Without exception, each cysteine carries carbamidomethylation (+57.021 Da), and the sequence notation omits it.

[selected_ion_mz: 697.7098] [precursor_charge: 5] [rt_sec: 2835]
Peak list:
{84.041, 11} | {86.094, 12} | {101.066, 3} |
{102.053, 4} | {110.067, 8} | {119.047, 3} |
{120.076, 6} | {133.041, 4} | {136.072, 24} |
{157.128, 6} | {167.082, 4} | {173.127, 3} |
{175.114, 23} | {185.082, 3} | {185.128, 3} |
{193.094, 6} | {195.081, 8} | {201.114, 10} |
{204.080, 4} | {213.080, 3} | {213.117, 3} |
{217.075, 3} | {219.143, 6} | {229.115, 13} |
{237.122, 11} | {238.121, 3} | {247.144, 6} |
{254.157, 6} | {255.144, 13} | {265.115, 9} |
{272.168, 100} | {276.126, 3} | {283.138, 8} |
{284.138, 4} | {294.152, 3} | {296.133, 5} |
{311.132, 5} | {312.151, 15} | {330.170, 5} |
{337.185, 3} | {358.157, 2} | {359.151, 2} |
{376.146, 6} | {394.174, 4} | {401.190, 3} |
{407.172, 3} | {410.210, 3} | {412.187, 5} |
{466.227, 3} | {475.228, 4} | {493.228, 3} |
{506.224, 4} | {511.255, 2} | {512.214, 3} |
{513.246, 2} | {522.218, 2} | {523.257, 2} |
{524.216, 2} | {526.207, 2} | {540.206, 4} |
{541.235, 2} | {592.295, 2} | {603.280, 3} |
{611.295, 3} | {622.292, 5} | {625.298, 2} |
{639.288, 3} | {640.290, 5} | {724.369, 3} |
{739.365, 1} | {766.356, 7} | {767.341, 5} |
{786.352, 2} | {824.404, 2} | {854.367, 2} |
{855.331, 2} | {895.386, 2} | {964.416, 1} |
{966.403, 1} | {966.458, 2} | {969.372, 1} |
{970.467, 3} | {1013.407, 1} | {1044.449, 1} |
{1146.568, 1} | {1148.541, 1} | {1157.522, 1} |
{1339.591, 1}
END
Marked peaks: {"175.114": "y1", "272.168": "y2", "603.280": "y5", "766.356": "y6", "895.386": "y7", "966.403": "y8", "229.115": "b2", "330.170": "b3", "493.228": "b4", "640.290": "b5", "739.365": "b6", "254.157": "y2-H2O", "255.144": "y2-NH3", "312.151": "b3-H2O", "475.228": "b4-H2O", "622.292": "b5-H2O", "185.128": "internal AL", "237.122": "internal TY-CO", "247.144": "internal FV", "265.115": "internal TY", "294.152": "internal GHV", "296.133": "internal TGH", "358.157": "internal LDE", "394.174": "internal TYF-H2O", "410.210": "internal YFV", "412.187": "internal TYF", "511.255": "internal TYFV", "541.235": "internal ETYF", "84.041": "imm(E-H2O)", "86.094": "imm(L/I)", "102.053": "imm(E)", "133.041": "imm(C(cam))", "238.121": "internal TY-CO isotope"}
Possible identities:
#1 VETYFVALDETGHVM[Oxidation]NSGYQTCAEYDTDPR: strong, 90%
Modified residues: oxidation on M15
Molecular formula: C149H218N38O55S2
Monoisotopic mass: 3483.4871 Da
Precursor error: +7.3 ppm
Matched intensity: 59%
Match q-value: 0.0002
Precursor neutral mass: 3483.513 Da

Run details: Digestion protease: trypsin.